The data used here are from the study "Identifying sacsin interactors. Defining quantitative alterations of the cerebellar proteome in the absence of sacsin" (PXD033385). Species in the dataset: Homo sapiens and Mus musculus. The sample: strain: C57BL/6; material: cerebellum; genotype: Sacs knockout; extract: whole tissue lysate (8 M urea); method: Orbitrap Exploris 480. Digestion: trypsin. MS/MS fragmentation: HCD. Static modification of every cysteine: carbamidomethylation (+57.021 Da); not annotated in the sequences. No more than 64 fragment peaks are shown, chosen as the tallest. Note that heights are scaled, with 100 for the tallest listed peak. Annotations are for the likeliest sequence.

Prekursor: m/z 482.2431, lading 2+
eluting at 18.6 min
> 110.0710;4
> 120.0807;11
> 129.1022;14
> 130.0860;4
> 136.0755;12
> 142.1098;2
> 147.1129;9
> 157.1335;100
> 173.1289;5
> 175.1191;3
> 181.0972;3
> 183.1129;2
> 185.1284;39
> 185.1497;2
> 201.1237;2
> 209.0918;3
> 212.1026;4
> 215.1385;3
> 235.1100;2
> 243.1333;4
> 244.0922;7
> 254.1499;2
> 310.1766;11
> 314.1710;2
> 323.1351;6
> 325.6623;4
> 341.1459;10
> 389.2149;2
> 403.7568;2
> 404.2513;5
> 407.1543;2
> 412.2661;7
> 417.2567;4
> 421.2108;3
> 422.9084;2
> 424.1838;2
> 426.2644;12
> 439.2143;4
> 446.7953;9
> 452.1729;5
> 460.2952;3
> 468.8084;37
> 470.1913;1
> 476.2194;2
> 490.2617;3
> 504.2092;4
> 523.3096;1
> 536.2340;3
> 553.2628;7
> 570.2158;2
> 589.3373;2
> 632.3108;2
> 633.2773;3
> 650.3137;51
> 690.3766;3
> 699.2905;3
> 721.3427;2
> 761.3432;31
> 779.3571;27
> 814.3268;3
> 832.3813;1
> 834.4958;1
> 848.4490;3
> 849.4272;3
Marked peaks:
ion	m/z
y1-H2O	129.1022
y1-NH3	130.0860
immonium Y	136.0755
y1	147.1129
a2	157.1335
b2	185.1284
int. PN	212.1026
int. IE-CO	215.1385
int. IE	243.1333
int. NE	244.0922
y2	310.1766
b3	314.1710
int. EPN-H2O	323.1351
y5(2+)	325.6623
int. EPN	341.1459
int. NEY	407.1543
y3-H2O	421.2108
y3	439.2143
int. EPNE	470.1913
int. PNEY	504.2092
y4-NH3	536.2340
y4	553.2628
y5	650.3137
y6-H2O	761.3432
y6	779.3571
Potential peptides:
- AIEPNEYK - 99%
Modified residues: none
Molecular formula: C43H66N10O15
Error: +0.8 ppm
Cleavages seen: 6 of 7
From protein: Gamma-glutamylcyclotransferase (Ggct, Q9D7X8)
Residues: 162-169
Precursor neutral mass: 962.472 Da